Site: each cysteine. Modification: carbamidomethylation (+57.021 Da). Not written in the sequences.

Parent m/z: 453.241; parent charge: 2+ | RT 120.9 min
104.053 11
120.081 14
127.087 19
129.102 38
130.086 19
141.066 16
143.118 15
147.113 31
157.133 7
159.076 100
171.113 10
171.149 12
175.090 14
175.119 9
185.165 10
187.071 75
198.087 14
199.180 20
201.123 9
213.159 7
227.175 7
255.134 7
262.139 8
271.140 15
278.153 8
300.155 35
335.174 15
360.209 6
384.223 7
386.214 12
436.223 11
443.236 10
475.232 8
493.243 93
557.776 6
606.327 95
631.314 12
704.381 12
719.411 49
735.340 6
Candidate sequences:
#1 DALLGTGMK: 99%
Formula: C38H68N10O13S | Monoisotopic mass: 904.4688 Da | Share of listed intensity explained: 74% | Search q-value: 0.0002 | Neutral mass: 904.467 Da | Order taken from the database: D1-A2
Ion assignments: 104.053 immonium M, 129.102 y1-H2O, 130.086 y1-NH3, 143.118 LG-CO internal, 147.113 y1, 159.076 a2, 171.113 LG internal, 187.071 b2, 199.180 LL-CO internal, 227.175 LL internal, 278.153 y2, 300.155 b3, 335.174 y3, 360.209 y7²⁺, 436.223 y4, 475.232 y5-H2O, 493.243 y5, 606.327 y6, 719.411 y7

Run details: The biological material was derived from Brugia malayi. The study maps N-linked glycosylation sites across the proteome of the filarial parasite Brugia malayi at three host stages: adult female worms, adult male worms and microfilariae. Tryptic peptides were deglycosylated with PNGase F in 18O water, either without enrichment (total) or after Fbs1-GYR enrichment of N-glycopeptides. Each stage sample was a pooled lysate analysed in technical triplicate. Recorded for this sample: material: whole worms; time: adult male; treatment: PNGase F deglycosylation in 18O water; extract: total tryptic peptides (no enrichment). Proteins were digested with trypsin. The instrument used was Q Exactive.